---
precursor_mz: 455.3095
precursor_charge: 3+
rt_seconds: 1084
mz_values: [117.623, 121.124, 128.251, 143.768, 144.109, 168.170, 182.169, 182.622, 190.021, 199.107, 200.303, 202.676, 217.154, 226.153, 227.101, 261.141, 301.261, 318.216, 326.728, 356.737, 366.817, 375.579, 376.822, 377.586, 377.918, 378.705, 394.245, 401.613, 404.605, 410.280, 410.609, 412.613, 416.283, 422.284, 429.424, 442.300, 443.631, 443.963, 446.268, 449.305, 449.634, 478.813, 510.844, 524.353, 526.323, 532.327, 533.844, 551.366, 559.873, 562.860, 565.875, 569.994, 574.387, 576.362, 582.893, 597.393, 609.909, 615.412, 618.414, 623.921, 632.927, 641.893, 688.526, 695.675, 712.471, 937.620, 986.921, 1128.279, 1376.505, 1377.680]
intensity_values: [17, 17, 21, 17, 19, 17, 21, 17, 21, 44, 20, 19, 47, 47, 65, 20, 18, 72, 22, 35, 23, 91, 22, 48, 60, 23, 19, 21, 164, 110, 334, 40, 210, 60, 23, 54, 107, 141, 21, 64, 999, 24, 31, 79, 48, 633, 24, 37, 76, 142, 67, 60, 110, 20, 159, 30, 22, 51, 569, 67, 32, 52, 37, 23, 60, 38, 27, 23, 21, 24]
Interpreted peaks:
  217.154 y2
  442.300 y4
  712.471 y7
  356.737 y7 2+
  937.620 y9
  582.893 y11 2+
  618.414 y12 2+
  412.613 y12 3+
  524.353 b5
  326.728 b6 2+
  574.387 b11 2+
  623.921 b12 2+
  609.909 y12-NH3 2+
  410.280 b4-NH3
  318.216 b6-NH3 2+
  565.875 b11-NH3 2+
  615.412 b12-NH3 2+
  449.305 prec-H2O 3+
  449.634 prec-NH3 3+
  226.153 int KP
Assignment: KAVKPKAAKPKVV, confident
PTMs: none
Formula: C64H118N18O14
Calculated monoisotopic mass: 1362.9075 Da
Explained intensity: 47%
Residues whose order the peaks leave open: V3-K4, A7-K9, P10-K11

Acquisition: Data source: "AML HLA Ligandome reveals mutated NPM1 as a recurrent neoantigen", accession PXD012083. The sample is from Homo sapiens. Sample conditions: material: peripheral blood mononuclear cells; clinical group: acute myeloid leukemia; extract: HLA-bound peptides (immunoprecipitation). The peptides under study were measured in the absence of a protease digestion step. The data were collected using CID fragmentation.